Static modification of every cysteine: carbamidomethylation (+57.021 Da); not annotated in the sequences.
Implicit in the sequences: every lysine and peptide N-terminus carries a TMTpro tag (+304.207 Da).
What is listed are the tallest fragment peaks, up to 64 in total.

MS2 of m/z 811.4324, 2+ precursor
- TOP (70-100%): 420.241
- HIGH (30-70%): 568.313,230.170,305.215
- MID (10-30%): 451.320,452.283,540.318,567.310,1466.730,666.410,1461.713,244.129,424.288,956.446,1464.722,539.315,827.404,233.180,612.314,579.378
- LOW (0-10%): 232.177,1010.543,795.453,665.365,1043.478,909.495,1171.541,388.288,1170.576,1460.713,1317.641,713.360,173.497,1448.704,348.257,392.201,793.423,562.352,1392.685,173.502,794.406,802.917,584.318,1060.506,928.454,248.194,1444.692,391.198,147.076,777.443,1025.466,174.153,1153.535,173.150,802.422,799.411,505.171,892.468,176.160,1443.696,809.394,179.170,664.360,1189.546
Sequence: FCTNESQK 90%
Calculated monoisotopic mass: 1620.8427 Da; Precursor mass error: +4.7 ppm; Bond coverage: 7 of 7; Measured neutral mass: 1620.850 Da; Stretches of unproven order: none
Ions assigned: y1 (451.320), y2 (579.378), y3 (666.410), y4 (795.453), y5 (909.495), y6 (1010.543), y7 (1170.576), b1 (452.283), b2 (612.314), b3 (713.360), b4 (827.404), b5 (956.446), b6 (1043.478), b7 (1171.541), y2-NH3 (562.352), y4-H2O (777.443), y5-NH3 (892.468), b4-H2O (809.394), b6-H2O (1025.466), b7-H2O (1153.535), a1 (424.288), a2 (584.318), a4 (799.411), a5 (928.454), precursor-H2O²⁺ (802.422), precursor-NH3²⁺ (802.917), internal CTNE (505.171), cleaved tag (305.215)

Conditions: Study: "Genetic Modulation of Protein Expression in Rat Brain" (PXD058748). The sample analysed here came from Rattus norvegicus. Sample conditions: material: whole brain. Enzymatic digestion was performed using trypsin. The instrument in this experiment was Orbitrap Fusion; ions were fragmented by HCD.